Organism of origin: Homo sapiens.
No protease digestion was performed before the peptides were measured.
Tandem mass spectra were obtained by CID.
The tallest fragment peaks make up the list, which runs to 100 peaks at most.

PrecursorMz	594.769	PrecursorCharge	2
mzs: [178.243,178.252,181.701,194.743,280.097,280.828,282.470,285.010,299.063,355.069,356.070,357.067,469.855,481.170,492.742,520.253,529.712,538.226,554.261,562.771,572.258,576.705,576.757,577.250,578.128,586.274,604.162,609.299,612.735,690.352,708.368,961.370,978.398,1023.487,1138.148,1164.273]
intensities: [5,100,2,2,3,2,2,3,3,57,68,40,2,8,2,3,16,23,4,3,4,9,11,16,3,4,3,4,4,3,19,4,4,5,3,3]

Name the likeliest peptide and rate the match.
IPSSSHVSNNM[Oxidation] (0.99)

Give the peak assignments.
280.097 = y2 | 481.170 = y4 | 529.712 = y10-NH3^2 | 538.226 = y10^2 | 562.771 = p-CH4SO^2 | 609.299 = b6 | 690.352 = b7-H2O | 708.368 = b7 | 961.370 = y9-NH3 | 978.398 = y9 | 1023.487 = b10

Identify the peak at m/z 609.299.
That's b6 at m/z 609.299, in other words the first 6 residues (IPSSSH), charge 1+.

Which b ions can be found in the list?
b6, b7 and b10.